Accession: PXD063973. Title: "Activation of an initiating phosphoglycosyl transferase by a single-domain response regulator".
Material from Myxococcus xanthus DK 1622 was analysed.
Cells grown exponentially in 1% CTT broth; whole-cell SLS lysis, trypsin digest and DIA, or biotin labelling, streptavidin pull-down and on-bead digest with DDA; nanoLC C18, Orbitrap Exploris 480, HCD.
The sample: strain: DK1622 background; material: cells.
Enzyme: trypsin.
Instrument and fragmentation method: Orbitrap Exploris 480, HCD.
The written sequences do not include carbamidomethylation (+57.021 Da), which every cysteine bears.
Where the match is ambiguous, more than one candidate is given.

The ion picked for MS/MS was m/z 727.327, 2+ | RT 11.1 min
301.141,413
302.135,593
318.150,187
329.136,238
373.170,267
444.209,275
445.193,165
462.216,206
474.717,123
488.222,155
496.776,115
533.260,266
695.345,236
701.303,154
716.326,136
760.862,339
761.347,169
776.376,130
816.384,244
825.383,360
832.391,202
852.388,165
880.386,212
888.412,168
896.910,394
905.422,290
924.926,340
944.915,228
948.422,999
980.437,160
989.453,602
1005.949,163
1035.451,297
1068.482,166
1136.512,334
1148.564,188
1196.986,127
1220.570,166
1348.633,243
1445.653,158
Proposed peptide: AVM(ox)TSPACATGTDR (weak)
Precursor neutral mass: 1452.639 Da
Peak identities: y9 at 948.422; y9 2+ at 474.717; y10 at 1035.451; y11 at 1136.512; b3 at 318.150; b5-H2O at 488.222